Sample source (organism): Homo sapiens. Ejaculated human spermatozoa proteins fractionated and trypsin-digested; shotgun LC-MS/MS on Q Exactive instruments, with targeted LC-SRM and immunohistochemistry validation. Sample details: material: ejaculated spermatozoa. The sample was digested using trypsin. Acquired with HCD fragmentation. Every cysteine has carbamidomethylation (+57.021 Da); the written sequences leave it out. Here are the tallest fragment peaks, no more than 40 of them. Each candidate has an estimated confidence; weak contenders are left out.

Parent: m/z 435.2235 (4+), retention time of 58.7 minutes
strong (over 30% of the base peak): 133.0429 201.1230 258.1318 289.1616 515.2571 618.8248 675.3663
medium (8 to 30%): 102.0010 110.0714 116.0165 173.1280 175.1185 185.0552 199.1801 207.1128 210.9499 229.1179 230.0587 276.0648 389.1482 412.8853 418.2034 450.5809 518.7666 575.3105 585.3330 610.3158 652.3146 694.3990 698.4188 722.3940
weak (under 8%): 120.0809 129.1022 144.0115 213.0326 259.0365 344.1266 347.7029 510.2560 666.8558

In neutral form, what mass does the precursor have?
The m/z less the proton mass (1.00728), all multiplied by 4, is 1736.865 Da.

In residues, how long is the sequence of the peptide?
14 residues.

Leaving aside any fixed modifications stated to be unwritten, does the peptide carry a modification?
The answer is no.

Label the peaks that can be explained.
y1 175.1185 | y2 289.1616 | y3 418.2034 | y4 515.2571 | y4++ 258.1318 | y5 652.3146 | y8++ 518.7666 | y9++ 575.3105 | y10++ 618.8248 | y10+++ 412.8853 | y11++ 675.3663 | y11+++ 450.5809 | b2 276.0648 | b3 389.1482 | y8-NH3++ 510.2560 | y10-NH3++ 610.3158 | y11-NH3++ 666.8558 | a1 133.0429 | int(LS-CO) 173.1280 | int(LS) 201.1230 | int(DI) 229.1179 | imm H 110.0714

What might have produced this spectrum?
1) CDILSILRDHPENR (99%)

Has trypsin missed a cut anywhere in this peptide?
1 missed: after R8.